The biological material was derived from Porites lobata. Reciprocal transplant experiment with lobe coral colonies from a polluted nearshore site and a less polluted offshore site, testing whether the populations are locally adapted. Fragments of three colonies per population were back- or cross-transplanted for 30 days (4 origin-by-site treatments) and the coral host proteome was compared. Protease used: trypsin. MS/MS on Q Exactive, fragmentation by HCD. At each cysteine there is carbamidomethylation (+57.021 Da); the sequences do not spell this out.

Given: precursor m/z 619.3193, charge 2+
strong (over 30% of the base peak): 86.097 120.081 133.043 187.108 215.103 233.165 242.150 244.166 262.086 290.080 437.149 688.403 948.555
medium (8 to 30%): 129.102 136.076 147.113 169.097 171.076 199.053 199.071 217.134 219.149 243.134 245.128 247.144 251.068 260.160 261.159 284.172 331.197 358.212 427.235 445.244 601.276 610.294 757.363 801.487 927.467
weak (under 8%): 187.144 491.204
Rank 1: CEFLPFLSPK
Probability correct: 99%
Monoisotopic mass: 1236.6213 Da; Backbone bonds with an ion: 6 of 9; Neutral mass: 1236.624 Da
Peaks accounted for: 86.097 (immonium L/I) | 688.403 (y6) | 290.080 (b2) | 120.081 (immonium F) | 437.149 (b3) | 262.086 (a2) | 233.165 (int. FL-CO) | 244.166 (y2) | 948.555 (y8) | 133.043 (a1) | 261.159 (int. FL) | 331.197 (y3) | 801.487 (y7) | 445.244 (int. PFLS) | 147.113 (y1) | 245.128 (int. PF) | 129.102 (y1-H2O) | 217.134 (int. PF-CO) | 358.212 (int. FLP)